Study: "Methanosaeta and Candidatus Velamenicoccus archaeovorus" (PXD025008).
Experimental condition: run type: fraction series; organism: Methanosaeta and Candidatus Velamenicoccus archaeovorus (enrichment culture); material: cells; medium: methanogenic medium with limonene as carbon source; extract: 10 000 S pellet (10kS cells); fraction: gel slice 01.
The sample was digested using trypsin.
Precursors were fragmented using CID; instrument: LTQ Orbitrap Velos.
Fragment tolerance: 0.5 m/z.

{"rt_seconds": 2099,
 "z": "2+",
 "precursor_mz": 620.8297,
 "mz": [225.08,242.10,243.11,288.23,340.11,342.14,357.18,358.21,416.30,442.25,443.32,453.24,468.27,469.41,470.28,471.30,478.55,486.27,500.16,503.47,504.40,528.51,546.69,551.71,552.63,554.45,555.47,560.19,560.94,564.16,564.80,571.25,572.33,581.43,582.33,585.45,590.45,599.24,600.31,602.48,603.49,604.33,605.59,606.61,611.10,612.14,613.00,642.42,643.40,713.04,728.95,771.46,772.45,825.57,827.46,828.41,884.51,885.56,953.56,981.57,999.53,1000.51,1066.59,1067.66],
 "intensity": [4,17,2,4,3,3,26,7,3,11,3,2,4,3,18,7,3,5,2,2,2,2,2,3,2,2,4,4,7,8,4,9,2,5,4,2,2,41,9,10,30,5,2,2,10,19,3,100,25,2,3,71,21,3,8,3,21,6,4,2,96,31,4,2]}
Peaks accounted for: {"288.23": "y2 +IR", "416.30": "y3 +Q", "642.42": "y5 +PE", "771.46": "y6 +E", "884.51": "y7 +I", "999.53": "y8 +D", "564.16": "y9++ +Q", "242.10": "b2 +LQ", "357.18": "b3 +D", "470.28": "b4 +I", "599.24": "b5 +E", "953.56": "b8 +PEQ", "1066.59": "b9 +I", "981.57": "y8-H2O", "225.08": "b2-NH3", "340.11": "b3-NH3", "453.24": "b4-NH3", "581.43": "b5-H2O", "442.25": "a4", "612.14": "precursor-H2O++", "358.21": "b3 M+1", "471.30": "b4 M+1", "600.31": "b5 M+1", "643.40": "y5 M+1", "772.45": "y6 M+1", "885.56": "y7 M+1", "1000.51": "y8 M+1", "1067.66": "b9 M+1"}
Interpretation: LQDIEPEQIR
Probability: 99%
Could also be: none found
Modifications: none
Chemical formula: C53H89N15O19
Calculated mass: 1239.6459 Da
Mass error: -0.9 ppm
Matched intensity: 78%
Cleavages seen: 8 of 9
Order not shown by the fragments: P6-E7